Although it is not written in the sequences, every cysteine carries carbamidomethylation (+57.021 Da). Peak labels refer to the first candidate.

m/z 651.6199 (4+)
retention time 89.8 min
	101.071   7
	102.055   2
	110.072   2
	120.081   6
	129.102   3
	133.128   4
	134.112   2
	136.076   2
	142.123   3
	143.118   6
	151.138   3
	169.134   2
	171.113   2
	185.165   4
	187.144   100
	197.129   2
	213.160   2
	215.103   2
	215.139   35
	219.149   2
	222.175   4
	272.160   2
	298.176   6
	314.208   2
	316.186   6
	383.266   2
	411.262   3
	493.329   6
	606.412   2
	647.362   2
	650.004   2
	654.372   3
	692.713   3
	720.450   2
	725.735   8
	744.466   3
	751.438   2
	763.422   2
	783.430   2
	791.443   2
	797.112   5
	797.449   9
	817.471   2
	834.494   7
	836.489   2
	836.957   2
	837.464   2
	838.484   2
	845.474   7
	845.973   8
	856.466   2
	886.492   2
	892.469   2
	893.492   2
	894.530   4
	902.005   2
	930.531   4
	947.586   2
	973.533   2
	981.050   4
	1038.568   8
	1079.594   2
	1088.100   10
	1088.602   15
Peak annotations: [(751.44, "y14^2"), (845.47, "y16^2 +GM"), (902.01, "y17^2 +I"), (930.53, "y18^2 +G"), (981.05, "y19^2 +T"), (654.37, "y19^3"), (1038.57, "y20^2 +D"), (692.71, "y20^3"), (1088.10, "y21^2 +V"), (725.74, "y21^3"), (763.42, "y22^3 +I"), (797.11, "y23^3 +T"), (215.14, "b2 +TL"), (316.19, "b3 +T"), (129.10, "y1-H2O"), (836.96, "y16-NH3^2"), (893.49, "y17-NH3^2"), (1079.59, "y21-NH3^2"), (197.13, "b2-H2O"), (298.18, "b3-H2O"), (411.26, "b4-H2O"), (783.43, "b8-H2O"), (187.14, "a2"), (647.36, "prec-NH3^4"), (143.12, "int. GI-CO"), (171.11, "int. GI"), (185.17, "int. IV-CO"), (213.16, "int. IV"), (215.10, "int. VD"), (314.21, "int. TIV"), (797.45, "y23^3 13C"), (837.46, "y16-NH3^2 13C"), (845.97, "y16^2 13C"), (1088.60, "y21^2 13C")]
Peptide: TLTIVDTGIGMTKADLINNLGTITK
How sure: 90%
Calculated monoisotopic mass: 2602.4252 Da; Mass error: +9.7 ppm; Matched intensity: 76%; Bond coverage: 9 of 24; Taxon: Homo sapiens; Neutral mass: 2602.450 Da; Order taken from the database: T1-L2, G10-M11, T12-K25

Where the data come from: Organism(s): Homo sapiens. Sample details: extract: whole proteome; method: triplex SILAC (light/medium/heavy), basic reversed-phase fractionation, Q Exactive; silac mix: light DMSO, medium lenalidomide 1 uM, heavy lenalidomide 10 uM; fraction: 02. Digestion of the proteins employed trypsin. Fragmentation = HCD.